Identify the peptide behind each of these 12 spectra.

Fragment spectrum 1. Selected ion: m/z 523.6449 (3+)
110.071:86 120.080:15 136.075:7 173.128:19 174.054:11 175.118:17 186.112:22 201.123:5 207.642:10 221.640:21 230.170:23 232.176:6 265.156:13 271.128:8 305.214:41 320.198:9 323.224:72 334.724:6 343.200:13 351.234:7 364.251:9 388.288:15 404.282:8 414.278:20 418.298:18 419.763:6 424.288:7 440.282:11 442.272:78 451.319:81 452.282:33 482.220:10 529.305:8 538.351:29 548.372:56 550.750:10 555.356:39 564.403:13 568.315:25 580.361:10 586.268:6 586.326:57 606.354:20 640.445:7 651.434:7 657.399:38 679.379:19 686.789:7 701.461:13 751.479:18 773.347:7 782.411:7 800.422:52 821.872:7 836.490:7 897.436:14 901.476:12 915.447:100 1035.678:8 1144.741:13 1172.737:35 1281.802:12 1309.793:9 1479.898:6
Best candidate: [+304.2071]-HLITC[+45.9877]ISK[+304.2071] (90%)
Explained peaks:
- 451.319: y1
- 538.351: y2
- 651.434: y3
- 901.476: y5
- 442.272: b1
- 221.640: b1^2
- 555.356: b2
- 334.724: b3^2
- 751.479: b4-H2O
- 414.278: a1
- 640.445: a3
- 110.071: immonium H
- 305.214: whole tag

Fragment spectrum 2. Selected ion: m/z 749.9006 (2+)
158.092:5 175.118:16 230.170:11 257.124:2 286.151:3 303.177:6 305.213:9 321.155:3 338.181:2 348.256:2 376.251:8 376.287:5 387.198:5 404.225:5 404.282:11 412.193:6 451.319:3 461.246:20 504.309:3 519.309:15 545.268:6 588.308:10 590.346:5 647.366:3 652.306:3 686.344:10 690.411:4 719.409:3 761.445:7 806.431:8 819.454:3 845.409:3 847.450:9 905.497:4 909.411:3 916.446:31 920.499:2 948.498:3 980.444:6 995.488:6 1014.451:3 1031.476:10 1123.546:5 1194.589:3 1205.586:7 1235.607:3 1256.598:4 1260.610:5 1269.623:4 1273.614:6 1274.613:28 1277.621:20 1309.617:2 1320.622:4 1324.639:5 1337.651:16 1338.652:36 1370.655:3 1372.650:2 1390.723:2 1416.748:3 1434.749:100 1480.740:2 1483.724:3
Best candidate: (+304.21)-AQSSQVQQYR (90%)
Explained peaks:
- 175.118: y1
- 338.181: y2
- 995.488: y8
- 1123.546: y9
- 376.251: b1
- 504.309: b2
- 806.431: b5
- 905.497: b6
- 158.092: y1-NH3
- 321.155: y2-NH3
- 348.256: a1
- 305.213: whole tag

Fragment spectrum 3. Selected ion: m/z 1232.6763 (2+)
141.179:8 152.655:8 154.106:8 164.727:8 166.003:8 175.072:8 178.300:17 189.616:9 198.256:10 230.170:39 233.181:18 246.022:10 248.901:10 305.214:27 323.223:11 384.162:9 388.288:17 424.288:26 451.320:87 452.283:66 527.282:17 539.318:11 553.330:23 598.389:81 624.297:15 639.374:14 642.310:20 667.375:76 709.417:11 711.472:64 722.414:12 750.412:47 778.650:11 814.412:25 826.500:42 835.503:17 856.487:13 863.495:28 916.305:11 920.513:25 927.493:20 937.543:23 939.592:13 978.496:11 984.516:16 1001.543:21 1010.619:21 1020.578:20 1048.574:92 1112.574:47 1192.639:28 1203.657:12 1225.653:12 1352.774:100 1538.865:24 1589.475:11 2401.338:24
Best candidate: (+304.21)-FTNM(+15.99)LGQPGSTALDLFK(+304.21) (99%)
Explained peaks:
- 451.320: y1
- 598.389: y2
- 711.472: y3
- 826.500: y4
- 939.592: y5
- 1010.619: y6
- 1352.774: y10
- 452.283: b1
- 553.330: b2
- 667.375: b3
- 814.412: b4
- 927.493: b5
- 984.516: b6
- 1112.574: b7
- 750.412: b4-CH4SO
- 863.495: b5-CH4SO
- 920.513: b6-CH4SO
- 1048.574: b7-CH4SO
- 424.288: a1
- 639.374: a3
- 527.282: int(PGSTAL)
- 305.214: whole tag

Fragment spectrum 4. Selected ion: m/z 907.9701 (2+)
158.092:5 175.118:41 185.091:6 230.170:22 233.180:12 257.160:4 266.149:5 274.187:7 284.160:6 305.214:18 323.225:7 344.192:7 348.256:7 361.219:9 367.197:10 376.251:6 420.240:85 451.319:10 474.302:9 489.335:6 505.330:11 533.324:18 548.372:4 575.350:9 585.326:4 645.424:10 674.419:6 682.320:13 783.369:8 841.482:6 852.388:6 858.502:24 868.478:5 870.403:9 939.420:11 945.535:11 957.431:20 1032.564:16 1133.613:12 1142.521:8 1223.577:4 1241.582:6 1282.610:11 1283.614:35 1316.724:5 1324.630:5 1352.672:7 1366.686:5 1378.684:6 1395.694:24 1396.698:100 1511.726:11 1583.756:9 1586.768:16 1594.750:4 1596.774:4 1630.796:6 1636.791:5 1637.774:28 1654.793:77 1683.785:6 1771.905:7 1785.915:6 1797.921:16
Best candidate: [+304.2071]-DIC[+45.9877]TSSPSVTLSVR (90%)
Explained peaks:
- 175.118: y1
- 274.187: y2
- 361.219: y3
- 474.302: y4
- 575.350: y5
- 674.419: y6
- 858.502: y8
- 945.535: y9
- 1032.564: y10
- 1133.613: y11
- 1282.610: y12
- 1395.694: y13
- 420.240: b1
- 533.324: b2
- 682.320: b3
- 783.369: b4
- 870.403: b5
- 957.431: b6
- 158.092: y1-NH3
- 257.160: y2-NH3
- 344.192: y3-NH3
- 841.482: y8-NH3
- 852.388: b5-H2O
- 939.420: b6-H2O
- 505.330: a2
- 185.091: int(SP)
- 266.149: int(PSV-H2O)
- 284.160: int(PSV)
- 585.326: int(PSVTLS)
- 305.214: whole tag

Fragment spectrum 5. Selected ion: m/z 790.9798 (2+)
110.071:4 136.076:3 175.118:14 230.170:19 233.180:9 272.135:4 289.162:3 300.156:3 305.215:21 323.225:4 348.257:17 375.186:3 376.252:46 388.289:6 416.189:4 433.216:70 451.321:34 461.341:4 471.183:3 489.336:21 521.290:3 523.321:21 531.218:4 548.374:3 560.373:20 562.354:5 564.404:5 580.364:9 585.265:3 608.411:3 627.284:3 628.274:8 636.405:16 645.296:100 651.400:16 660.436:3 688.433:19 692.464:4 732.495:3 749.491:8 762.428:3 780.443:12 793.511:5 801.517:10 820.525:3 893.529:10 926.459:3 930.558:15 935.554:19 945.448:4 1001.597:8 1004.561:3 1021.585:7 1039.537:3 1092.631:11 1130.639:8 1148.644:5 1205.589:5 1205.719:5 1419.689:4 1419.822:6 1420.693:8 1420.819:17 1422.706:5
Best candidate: (+304.21)-ALAQLEAEK(+304.21) (99%)
Explained peaks:
- 451.321: y1
- 580.364: y2
- 651.400: y3
- 780.443: y4
- 893.529: y5
- 1021.585: y6
- 1092.631: y7
- 376.252: b1
- 489.336: b2
- 560.373: b3
- 688.433: b4
- 801.517: b5
- 930.558: b6
- 1001.597: b7
- 1130.639: b8
- 562.354: y2-H2O
- 762.428: y4-H2O
- 1004.561: y6-NH3
- 348.257: a1
- 461.341: a2
- 660.436: a4
- 305.215: whole tag

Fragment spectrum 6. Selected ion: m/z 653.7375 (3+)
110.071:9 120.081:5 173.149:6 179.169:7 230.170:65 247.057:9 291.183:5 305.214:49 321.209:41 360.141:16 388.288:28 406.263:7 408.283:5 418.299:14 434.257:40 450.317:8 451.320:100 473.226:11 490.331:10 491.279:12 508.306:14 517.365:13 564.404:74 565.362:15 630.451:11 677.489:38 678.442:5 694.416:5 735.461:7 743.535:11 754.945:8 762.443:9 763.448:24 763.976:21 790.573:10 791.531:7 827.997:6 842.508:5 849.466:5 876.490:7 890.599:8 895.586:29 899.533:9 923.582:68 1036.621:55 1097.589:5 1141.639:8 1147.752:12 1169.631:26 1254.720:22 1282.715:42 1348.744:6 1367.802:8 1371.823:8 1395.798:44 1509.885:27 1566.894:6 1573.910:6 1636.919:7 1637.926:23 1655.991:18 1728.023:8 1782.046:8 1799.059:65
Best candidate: [+304.2071]-EGK[+304.2071]PC[+45.9877]IIIK[+304.2071] (90%)
Explained peaks:
- 451.320: y1
- 564.404: y2
- 677.489: y3
- 790.573: y4
- 1036.621: y6
- 434.257: b1
- 491.279: b2
- 923.582: b3
- 1169.631: b5
- 1282.715: b6
- 1395.798: b7
- 754.945: b8^2
- 406.263: a1
- 895.586: a3
- 1141.639: a5
- 1254.720: a6
- 1367.802: a7
- 247.057: int(PC[+45.9877])
- 360.141: int(PC[+45.9877]I)
- 473.226: int(PC[+45.9877]II)
- 490.331: int(GK[+304.2071])
- 305.214: whole tag

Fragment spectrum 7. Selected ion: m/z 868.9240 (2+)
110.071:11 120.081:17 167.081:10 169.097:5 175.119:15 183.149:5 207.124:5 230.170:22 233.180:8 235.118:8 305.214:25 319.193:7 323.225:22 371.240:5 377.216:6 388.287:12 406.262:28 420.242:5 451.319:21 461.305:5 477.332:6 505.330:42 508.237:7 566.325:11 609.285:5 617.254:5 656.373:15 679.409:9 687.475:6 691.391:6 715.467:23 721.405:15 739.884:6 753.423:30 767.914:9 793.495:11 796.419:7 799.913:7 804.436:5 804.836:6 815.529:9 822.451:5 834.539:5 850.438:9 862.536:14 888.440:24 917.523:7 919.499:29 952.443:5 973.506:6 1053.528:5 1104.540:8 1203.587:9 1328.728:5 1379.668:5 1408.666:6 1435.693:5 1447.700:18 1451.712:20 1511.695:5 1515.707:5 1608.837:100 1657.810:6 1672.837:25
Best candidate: [+304.2071]-TVTDM[+15.9949]LM[+15.9949]TIC[+45.9877]AR (90%)
Explained peaks:
- 175.119: y1
- 508.237: y4
- 609.285: y5
- 406.262: b1
- 505.330: b2
- 721.405: b4
- 952.443: y8-CH4SO
- 804.436: b5-CH4SO
- 917.523: b6-CH4SO
- 477.332: a2
- 305.214: whole tag

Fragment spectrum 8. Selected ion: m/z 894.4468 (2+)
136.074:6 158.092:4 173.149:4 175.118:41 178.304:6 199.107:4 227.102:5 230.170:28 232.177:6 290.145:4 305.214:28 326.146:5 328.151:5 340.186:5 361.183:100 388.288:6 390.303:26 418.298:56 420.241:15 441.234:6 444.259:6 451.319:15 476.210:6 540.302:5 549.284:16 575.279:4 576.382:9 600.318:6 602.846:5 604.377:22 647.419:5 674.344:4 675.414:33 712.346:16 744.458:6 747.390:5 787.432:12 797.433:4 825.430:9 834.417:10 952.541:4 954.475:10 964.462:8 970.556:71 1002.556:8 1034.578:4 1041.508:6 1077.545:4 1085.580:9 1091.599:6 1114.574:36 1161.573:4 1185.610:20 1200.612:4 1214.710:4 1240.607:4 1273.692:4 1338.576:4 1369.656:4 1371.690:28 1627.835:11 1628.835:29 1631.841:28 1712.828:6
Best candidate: [+304.2071]-DEYLESFC[+45.9877]K[+304.2071] (90%)
Explained peaks:
- 451.319: y1
- 600.318: y2
- 747.390: y3
- 834.417: y4
- 420.241: b1
- 549.284: b2
- 712.346: b3
- 825.430: b4
- 954.475: b5
- 1041.508: b6
- 797.433: a4
- 136.074: immonium Y
- 305.214: whole tag

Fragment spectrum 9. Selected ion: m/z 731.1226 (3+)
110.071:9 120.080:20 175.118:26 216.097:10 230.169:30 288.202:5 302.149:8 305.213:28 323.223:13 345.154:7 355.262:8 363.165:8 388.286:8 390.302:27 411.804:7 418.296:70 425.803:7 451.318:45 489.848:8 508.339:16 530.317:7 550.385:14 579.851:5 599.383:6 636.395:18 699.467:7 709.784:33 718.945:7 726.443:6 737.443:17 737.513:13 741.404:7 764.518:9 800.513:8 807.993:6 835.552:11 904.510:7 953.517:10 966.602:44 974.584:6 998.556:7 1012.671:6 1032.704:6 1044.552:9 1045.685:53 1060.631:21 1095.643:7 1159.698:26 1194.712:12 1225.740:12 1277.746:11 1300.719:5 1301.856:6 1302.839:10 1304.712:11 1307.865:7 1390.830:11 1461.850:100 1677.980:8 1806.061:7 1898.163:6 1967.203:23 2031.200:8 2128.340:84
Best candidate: (+304.21)-K(+304.21)LM(+15.99)VEPLQNILIR (90%)
Explained peaks:
- 175.118: y1
- 288.202: y2
- 966.602: y8
- 1095.643: y9
- 1194.712: y10
- 737.513: b1
- 425.803: b2^2
- 1225.740: b5
- 1677.980: b9
- 1277.746: y11-CH4SO
- 1390.830: y12-CH4SO
- 1032.704: b4-CH4SO
- 709.784: parent-CH4SO^3
- 305.213: whole tag

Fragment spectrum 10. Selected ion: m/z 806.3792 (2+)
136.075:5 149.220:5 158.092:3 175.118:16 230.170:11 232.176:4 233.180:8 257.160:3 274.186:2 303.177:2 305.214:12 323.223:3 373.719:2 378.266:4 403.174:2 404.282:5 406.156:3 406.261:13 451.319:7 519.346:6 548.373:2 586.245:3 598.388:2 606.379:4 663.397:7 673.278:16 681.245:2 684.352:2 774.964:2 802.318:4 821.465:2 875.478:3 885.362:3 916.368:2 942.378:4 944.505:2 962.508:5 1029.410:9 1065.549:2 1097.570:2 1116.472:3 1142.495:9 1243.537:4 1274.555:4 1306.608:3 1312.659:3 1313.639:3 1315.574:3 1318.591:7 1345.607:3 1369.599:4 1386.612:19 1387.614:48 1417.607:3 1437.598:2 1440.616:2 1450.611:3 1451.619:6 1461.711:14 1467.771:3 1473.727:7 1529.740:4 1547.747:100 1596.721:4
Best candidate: [+304.2071]-TLSGM[+15.9949]ESYC[+45.9877]VR (90%)
Explained peaks:
- 175.118: y1
- 274.186: y2
- 586.245: y4
- 673.278: y5
- 802.318: y6
- 406.261: b1
- 519.346: b2
- 606.379: b3
- 663.397: b4
- 158.092: y1-NH3
- 257.160: y2-NH3
- 406.156: y3-NH3
- 885.362: y7-CH4SO
- 942.378: y8-CH4SO
- 1029.410: y9-CH4SO
- 1142.495: y10-CH4SO
- 875.478: b6-CH4SO
- 962.508: b7-CH4SO
- 378.266: a1
- 136.075: immonium Y
- 305.214: whole tag

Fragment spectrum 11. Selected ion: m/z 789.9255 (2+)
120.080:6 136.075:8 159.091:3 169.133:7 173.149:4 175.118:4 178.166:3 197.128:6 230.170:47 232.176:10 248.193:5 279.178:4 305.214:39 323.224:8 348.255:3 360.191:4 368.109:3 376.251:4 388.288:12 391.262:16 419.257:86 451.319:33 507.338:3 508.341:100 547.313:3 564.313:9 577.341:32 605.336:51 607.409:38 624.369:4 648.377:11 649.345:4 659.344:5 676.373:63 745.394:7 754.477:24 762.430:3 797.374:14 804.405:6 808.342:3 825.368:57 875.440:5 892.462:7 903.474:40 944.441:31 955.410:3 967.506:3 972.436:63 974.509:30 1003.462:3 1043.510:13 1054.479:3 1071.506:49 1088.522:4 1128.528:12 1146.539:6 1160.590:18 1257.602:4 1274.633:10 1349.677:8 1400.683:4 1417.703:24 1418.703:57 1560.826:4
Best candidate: [+304.2071]-NWAC[+45.9877]FVGK[+304.2071] (90%)
Explained peaks:
- 451.319: y1
- 508.341: y2
- 607.409: y3
- 754.477: y4
- 903.474: y5
- 974.509: y6
- 1160.590: y7
- 419.257: b1
- 605.336: b2
- 676.373: b3
- 825.368: b4
- 972.436: b5
- 1071.506: b6
- 1128.528: b7
- 659.344: b3-NH3
- 808.342: b4-NH3
- 955.410: b5-NH3
- 1054.479: b6-NH3
- 391.262: a1
- 577.341: a2
- 648.377: a3
- 797.374: a4
- 944.441: a5
- 1043.510: a6
- 368.109: int(AC[+45.9877]F)
- 120.080: immonium F
- 159.091: immonium W
- 305.214: whole tag

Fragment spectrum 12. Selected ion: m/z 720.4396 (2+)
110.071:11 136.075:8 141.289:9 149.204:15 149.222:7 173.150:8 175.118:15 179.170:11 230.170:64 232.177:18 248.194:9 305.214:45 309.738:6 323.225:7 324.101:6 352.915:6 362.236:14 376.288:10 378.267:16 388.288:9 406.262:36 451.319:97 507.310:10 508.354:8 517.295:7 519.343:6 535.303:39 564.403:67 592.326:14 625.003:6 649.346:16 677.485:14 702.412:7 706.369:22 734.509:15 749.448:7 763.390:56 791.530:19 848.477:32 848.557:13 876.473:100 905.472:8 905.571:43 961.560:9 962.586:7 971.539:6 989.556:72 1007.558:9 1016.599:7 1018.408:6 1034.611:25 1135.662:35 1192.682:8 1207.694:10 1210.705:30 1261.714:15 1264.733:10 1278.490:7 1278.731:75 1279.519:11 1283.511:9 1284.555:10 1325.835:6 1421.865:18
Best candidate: (+304.21)-TEGGGGILK(+304.21) (99%)
Explained peaks:
- 451.319: y1
- 564.403: y2
- 677.485: y3
- 734.509: y4
- 791.530: y5
- 848.557: y6
- 905.571: y7
- 1034.611: y8
- 406.262: b1
- 535.303: b2
- 592.326: b3
- 649.346: b4
- 706.369: b5
- 763.390: b6
- 876.473: b7
- 989.556: b8
- 1016.599: y8-H2O
- 517.295: b2-H2O
- 971.539: b8-H2O
- 378.267: a1
- 507.310: a2
- 848.477: a7
- 961.560: a8
- 305.214: whole tag

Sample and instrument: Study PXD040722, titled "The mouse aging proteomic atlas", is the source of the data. Source species: Mus musculus. Proteins were cut into peptides with trypsin. Tandem mass spectra were obtained on Orbitrap Fusion Lumos.